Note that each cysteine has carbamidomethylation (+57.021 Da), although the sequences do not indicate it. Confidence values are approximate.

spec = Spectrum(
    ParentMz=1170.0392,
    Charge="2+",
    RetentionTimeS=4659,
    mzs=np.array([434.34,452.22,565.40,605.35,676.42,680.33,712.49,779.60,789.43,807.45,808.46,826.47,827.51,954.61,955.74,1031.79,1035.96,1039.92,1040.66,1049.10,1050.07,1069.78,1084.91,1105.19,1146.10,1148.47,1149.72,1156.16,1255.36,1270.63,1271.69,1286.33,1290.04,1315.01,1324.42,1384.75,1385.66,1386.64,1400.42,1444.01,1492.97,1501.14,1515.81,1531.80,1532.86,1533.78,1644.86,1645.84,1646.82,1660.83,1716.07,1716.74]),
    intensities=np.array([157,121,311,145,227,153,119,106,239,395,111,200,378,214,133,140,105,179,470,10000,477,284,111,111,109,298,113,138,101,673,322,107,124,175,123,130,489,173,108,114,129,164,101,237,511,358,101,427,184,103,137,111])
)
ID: ELPPWAIFN[Deamidated]GEEEFNMTTGR (98%)
Modifications: deamidation on N9
Error: +2.7 ppm
Share of listed intensity explained: 75%
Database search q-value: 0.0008
From protein: Uncharacterized protein (Tb08.28L1.130, Q57YZ6)
Protein positions: 639-658
Taxon: Trypanosoma brucei
Measured neutral mass: 2338.064 Da
Order taken from the database: E1-L2, P3-A6, G10-E12, T17-R20
Peak labels: 1049.10 -> y18++, 1270.63 -> y11, 1532.86 -> y13, 1385.66 -> y12, 1645.84 -> y14, 807.45 -> b7, 1533.78 -> y13 13C, 1271.69 -> y11 13C, 565.40 -> y5, 1069.78 -> b9, 789.43 -> b7-H2O, 676.42 -> b6-H2O, 954.61 -> b8, 826.47 -> y7, 1646.82 -> y14 13C, 1386.64 -> y12 13C, 434.34 -> y4, 955.74 -> b8 13C, 1384.75 -> b12, 1660.83 -> b14

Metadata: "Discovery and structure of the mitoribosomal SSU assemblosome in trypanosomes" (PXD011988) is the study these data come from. This one is from Trypanosoma brucei brucei TREU927. The digestion used trypsin. Instrument for these spectra: LTQ Orbitrap Elite. Fragment masses are of low resolution, good to about 0.5 m/z.